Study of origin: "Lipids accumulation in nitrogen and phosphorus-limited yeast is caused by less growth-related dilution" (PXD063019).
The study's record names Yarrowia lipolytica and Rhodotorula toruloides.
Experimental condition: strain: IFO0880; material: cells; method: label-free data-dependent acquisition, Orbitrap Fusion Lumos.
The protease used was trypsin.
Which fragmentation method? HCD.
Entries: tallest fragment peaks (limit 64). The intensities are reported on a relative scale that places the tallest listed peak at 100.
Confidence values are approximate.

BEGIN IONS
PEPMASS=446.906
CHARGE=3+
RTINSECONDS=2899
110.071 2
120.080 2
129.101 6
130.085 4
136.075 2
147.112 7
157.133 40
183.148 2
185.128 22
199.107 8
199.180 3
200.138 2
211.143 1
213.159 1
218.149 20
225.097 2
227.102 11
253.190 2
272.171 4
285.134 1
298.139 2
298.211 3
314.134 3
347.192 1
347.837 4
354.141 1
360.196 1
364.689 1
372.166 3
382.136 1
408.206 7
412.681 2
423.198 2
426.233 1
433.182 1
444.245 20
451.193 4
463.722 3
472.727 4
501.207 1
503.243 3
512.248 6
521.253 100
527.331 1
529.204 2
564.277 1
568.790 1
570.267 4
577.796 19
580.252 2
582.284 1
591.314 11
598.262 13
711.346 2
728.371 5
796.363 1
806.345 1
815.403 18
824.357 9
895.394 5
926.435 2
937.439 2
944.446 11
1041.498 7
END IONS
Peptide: ALIPESHFPEAK
Conf.: 0.99
Elemental formula: C62H95N15O18 | Matched intensity: 88% | Backbone bonds with an ion: 10 of 11 | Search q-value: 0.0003 | Neutral mass: 1337.696 Da | Order taken from the database: A1-L2
What each peak is: {"110.071": "immonium H", "120.080": "immonium F", "129.101": "y1-18", "130.085": "y1-17", "147.112": "y1", "157.133": "a2", "183.148": "internal IP-28", "185.128": "b2", "199.107": "internal PE-28", "200.138": "y2-18", "211.143": "internal IP", "218.149": "y2", "225.097": "internal SH", "227.102": "internal PE", "285.134": "internal HF", "298.139": "internal PEA", "298.211": "b3", "314.134": "internal PES", "347.192": "y3", "347.837": "y9^3", "354.141": "internal ESH", "364.689": "y6^2", "372.166": "internal SHF", "408.206": "y7^2", "426.233": "y4-18", "444.245": "y4", "451.193": "internal PESH", "463.722": "y8-18^2", "472.727": "y8^2", "501.207": "internal ESHF", "512.248": "y9-18^2", "521.253": "y9^2", "568.790": "y10-18^2", "577.796": "y10^2", "591.314": "y5", "598.262": "internal PESHF", "711.346": "y6-17", "728.371": "y6", "815.403": "y7", "926.435": "y8-18", "944.446": "y8", "1041.498": "y9"}